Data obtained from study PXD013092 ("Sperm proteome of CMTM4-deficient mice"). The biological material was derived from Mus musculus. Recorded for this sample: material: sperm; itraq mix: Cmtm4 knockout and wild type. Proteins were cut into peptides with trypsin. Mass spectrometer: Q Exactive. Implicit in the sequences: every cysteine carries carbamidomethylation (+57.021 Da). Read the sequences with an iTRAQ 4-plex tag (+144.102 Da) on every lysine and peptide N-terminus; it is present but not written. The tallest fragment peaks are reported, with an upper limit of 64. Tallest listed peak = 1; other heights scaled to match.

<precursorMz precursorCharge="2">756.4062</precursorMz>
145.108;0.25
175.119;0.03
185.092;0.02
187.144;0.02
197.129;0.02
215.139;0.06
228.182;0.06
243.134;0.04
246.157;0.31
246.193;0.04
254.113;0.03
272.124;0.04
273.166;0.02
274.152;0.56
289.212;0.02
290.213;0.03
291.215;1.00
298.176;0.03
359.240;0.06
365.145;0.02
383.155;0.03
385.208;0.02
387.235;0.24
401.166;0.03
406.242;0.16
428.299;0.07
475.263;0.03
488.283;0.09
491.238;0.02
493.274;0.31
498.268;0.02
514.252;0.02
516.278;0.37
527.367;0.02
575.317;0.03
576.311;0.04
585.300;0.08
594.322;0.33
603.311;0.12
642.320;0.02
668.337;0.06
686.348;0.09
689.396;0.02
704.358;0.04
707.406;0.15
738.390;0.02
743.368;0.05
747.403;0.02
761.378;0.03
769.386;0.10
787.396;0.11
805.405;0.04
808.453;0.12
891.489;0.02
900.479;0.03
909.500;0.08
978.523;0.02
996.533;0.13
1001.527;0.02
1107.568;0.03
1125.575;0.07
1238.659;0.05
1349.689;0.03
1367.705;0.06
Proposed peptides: {"ELESTTLTSDK": 0.99}
PTMs: only the fixed ones
Precursor mass error: +0.6 ppm
Cleavages seen: 10 of 10
Neutral mass: 1510.798 Da
Stretches of unproven order: none
Assignments: y1 = 291.215; y2 = 406.242; y3 = 493.274; y4 = 594.322; y5 = 707.406; y6 = 808.453; y7 = 909.500; y8 = 996.533; y9 = 1125.575; y10 = 1238.659; b1 = 274.152; b2 = 387.235; b3 = 516.278; b4 = 603.311; b5 = 704.358; b6 = 805.405; y3-H2O = 475.263; y4-H2O = 576.311; y5-H2O = 689.396; y7-H2O = 891.489; y8-H2O = 978.523; y9-H2O = 1107.568; b3-H2O = 498.268; b4-H2O = 585.300; b5-H2O = 686.348; b6-H2O = 787.396; b7-H2O = 900.479; b8-H2O = 1001.527; a1 = 246.157; a2 = 359.240; a3 = 488.283; a4 = 575.317; prec-H2O^2 = 747.403; internal TL-CO = 187.144; internal TL-H2O = 197.129; internal TL = 215.139; internal LE = 243.134; tag ion = 145.108